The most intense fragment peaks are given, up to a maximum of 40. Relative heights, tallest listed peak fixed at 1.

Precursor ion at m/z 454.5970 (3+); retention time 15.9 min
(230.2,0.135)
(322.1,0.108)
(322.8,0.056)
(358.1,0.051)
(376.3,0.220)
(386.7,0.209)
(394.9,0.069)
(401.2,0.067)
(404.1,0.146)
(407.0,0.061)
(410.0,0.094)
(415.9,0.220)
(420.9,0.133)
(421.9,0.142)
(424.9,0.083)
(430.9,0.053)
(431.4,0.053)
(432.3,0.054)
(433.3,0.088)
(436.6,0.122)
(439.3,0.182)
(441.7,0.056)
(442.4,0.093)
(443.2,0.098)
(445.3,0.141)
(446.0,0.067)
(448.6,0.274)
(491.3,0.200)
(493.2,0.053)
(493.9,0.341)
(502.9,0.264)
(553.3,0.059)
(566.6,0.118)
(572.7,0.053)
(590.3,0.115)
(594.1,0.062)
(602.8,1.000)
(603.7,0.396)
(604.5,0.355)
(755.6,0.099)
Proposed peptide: [+229.1629]-ARGEEVDK[+229.1629]
Est. probability: 0.95
Modified residues: a TMT 6/10/11-plex tag on the N-terminus and a TMT 6/10/11-plex tag on K8; Elemental formula: C52[13C]8H102N14[15N]2O19; Cleavages seen: 5 of 7; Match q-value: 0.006; Residues the ladder does not order: A1-G3
Explained peaks:
  376.3 y1
  491.3 y2
  590.3 y3
  424.9 y5(2+)
  322.1 b4(2+)
  386.7 b5(2+)
  436.6 b6(2+)
  493.9 b7(2+)
  415.9 y5-18(2+)
  439.3 b2-18

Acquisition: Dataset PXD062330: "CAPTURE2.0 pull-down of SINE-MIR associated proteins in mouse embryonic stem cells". In terms of species, the sample is from Mus musculus. Conditions of this sample: strain: embryonic stem cells; material: cells; extract: CAPTURE2.0 biotin pull-down (biotinylated dCas9 with MIR-targeting sgRNAs). The proteins had been digested by trypsin. Note that the data were acquired on Orbitrap Eclipse with CID fragmentation. Fragments were measured at unit resolution, so match them within 0.5 m/z.